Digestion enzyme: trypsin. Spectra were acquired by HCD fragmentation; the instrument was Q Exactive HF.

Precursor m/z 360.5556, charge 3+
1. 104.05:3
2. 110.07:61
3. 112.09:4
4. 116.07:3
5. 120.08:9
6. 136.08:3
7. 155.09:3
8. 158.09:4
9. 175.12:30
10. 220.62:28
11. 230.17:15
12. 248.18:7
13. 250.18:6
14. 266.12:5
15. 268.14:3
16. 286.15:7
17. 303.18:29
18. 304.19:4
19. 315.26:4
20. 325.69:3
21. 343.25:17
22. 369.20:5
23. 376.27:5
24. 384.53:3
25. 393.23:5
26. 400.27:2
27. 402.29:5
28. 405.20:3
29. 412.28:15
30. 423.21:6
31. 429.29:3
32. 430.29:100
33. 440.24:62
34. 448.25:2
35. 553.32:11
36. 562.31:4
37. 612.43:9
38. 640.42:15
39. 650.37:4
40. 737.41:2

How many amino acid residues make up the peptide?
A total of 7 residues.

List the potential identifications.
(+229.16)-LSPLHQR
Probability: 0.99

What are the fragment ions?
y(1) 175.12, y(2) 303.18, y(3) 440.24, y(3)^2+ 220.62, y(4) 553.32, y(5) 650.37, y(5)^2+ 325.69, y(6) 737.41, b(1) 343.25, b(2) 430.29, b(4) 640.42, y(1)-17 158.09, y(2)-17 286.15, y(3)-17 423.21, b(2)-18 412.28, a(1) 315.26, a(2) 402.29, a(4) 612.43, internal-HQ 266.12, imm H 110.07, imm R-17 112.09, intact tag 230.17

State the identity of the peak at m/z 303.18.
The peak at m/z 303.18 is y(2): the last 2 residues (QR), charge 1+.

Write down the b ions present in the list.
b1, b2 and b4.

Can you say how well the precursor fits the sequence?
Theoretical m/z 360.5556; mass error 0.0 ppm.

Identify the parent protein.
Proteasome subunit beta type-9 (Psmb9, P28077), residues 54 to 60.